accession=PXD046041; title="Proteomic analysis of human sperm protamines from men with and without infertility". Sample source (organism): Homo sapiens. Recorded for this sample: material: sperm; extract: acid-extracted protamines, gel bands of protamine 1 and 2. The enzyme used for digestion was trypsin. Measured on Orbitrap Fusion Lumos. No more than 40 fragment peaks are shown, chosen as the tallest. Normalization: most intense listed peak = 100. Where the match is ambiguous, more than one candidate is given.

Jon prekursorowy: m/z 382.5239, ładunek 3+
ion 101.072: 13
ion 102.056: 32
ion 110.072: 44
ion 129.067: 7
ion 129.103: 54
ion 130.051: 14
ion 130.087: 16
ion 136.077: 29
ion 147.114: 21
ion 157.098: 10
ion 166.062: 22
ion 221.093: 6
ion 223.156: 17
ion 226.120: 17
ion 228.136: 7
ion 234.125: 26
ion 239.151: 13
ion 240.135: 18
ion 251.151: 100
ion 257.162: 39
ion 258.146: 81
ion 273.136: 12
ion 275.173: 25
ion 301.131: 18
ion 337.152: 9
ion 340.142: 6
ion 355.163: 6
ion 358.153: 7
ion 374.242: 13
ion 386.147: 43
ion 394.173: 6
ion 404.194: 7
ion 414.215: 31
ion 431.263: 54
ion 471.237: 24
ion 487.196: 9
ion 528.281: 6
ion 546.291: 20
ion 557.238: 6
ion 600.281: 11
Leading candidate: LHYGEN[Deamidated]GVQK 99%
PTMs: deamidation on N6
Elemental formula: C50H76N14O17
Theoretical neutral mass: 1144.5513 Da
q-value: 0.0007
Species: Homo sapiens
Annotated peaks:
ion 101.072: 13 imm Q
ion 102.056: 32 imm E
ion 110.072: 44 imm H
ion 129.067: 7 ?
ion 129.103: 54 y1-H2O
ion 130.051: 14 ?
ion 130.087: 16 y1-NH3
ion 136.077: 29 imm Y
ion 147.114: 21 y1
ion 157.098: 10 int(GV)
ion 166.062: 22 ?
ion 221.093: 6 int(YG)
ion 223.156: 17 a2
ion 226.120: 17 ?
ion 228.136: 7 int(VQ)
ion 234.125: 26 ?
ion 239.151: 13 ?
ion 240.135: 18 ?
ion 251.151: 100 b2
ion 257.162: 39 y2-H2O
ion 258.146: 81 y2-NH3
ion 273.136: 12 int(HY-CO)
ion 275.173: 25 y2
ion 301.131: 18 int(HY)
ion 337.152: 9 ?
ion 340.142: 6 ?
ion 355.163: 6 ?
ion 358.153: 7 int(HYG)
ion 374.242: 13 y3
ion 386.147: 43 ?
ion 394.173: 6 ?
ion 404.194: 7 ?
ion 414.215: 31 b3
ion 431.263: 54 y4
ion 471.237: 24 b4
ion 487.196: 9 int(HYGE)
ion 528.281: 6 ?
ion 546.291: 20 y5
ion 557.238: 6 ?
ion 600.281: 11 b5